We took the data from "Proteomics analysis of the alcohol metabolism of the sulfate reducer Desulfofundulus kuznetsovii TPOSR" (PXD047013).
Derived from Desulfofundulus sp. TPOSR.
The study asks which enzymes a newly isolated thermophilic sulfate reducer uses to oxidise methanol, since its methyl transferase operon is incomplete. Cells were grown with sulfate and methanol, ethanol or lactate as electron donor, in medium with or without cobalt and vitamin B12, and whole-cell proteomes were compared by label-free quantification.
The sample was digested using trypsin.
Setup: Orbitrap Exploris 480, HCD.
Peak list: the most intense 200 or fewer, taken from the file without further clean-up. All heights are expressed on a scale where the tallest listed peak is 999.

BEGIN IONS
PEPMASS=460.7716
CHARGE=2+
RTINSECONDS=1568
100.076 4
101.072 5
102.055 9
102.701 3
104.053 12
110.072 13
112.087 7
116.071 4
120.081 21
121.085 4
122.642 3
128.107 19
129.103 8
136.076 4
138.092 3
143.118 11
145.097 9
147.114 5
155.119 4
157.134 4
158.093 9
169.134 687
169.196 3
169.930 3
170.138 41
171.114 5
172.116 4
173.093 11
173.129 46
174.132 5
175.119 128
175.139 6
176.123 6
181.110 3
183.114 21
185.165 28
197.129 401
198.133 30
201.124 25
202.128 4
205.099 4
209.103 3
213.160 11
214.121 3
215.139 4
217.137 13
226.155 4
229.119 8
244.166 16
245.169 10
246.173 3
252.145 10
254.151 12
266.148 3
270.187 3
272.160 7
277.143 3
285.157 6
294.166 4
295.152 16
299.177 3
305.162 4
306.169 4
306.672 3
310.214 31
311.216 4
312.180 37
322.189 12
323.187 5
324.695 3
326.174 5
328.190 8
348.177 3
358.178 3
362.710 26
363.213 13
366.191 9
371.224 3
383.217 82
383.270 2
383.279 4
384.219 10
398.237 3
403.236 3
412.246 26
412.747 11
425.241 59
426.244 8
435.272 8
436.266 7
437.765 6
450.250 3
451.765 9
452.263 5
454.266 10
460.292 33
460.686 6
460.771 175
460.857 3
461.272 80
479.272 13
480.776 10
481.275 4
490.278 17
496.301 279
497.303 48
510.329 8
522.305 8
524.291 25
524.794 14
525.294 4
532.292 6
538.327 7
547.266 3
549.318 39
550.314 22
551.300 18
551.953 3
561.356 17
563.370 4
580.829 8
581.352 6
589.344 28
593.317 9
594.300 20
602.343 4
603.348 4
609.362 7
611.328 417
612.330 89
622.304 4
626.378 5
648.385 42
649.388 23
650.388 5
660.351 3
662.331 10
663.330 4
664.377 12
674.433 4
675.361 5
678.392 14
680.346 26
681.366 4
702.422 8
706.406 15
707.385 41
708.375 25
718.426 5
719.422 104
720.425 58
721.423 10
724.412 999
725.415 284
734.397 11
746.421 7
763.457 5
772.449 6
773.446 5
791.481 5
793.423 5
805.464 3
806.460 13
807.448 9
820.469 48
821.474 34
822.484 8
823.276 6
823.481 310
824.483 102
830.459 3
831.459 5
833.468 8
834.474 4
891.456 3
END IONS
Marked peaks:
y1 +R 175.119
y2 +H 312.180
y3 +A 383.217
y4 +L 496.301
y5 +D 611.328
y5²⁺ 306.169
y6 +I 724.412
y6²⁺ 362.710
y7 +V 823.481
y7²⁺ 412.246
b2 +PV 197.129
b3 +I 310.214
b4 +D 425.241
b5 +L 538.327
b6 +A 609.362
b7 +H 746.421
y1-NH3 158.093
y2-H2O 294.166
y2-NH3 295.152
y3-NH3 366.191
y4-NH3 479.272
y5-H2O 593.317
y5-NH3 594.300
y6-H2O 706.406
y6-NH3 707.385
y7-H2O 805.464
y7-NH3 806.460
y7-H2O²⁺ 403.236
a2 169.134
a5 510.329
a7 718.426
precursor-H2O²⁺ 451.765
precursor²⁺ 460.771
int(AH-CO) 181.110
int(VI-CO) 185.165
int(ID-CO) 201.124
int(AH) 209.103
int(VI) 213.160
int(ID) 229.119
int(LAH) 322.189
int(VID) 328.190
imm(H) 110.072
imm(R-NH3) 112.087
a2 iso1 170.138
y1 iso1 176.123
b2 iso1 198.133
int(ID-CO) iso1 202.128
y5²⁺ iso1 306.672
b3 iso1 311.216
y6²⁺ iso1 363.213
y3 iso1 384.219
y7²⁺ iso1 412.747
b4 iso1 426.244
precursor-H2O²⁺ iso1 452.263
precursor²⁺ iso1 461.272
y4 iso1 497.303
y5 iso1 612.330
y6 iso1 725.415
y7 iso1 824.483
Proposed peptides:
1) PVIDLAHR (near certain, 99%)
PTMs: none
Elemental formula: C41H69N13O11
Intensity explained: 79%
Bonds covered: 7 of 7
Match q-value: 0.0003
From protein: CheW protein (SAMN02745219_02755, A0A1M6K151)
Neutral mass: 919.529 Da
Peptide ends: one end was not made by the enzyme
Order not fixed by the main ion series: none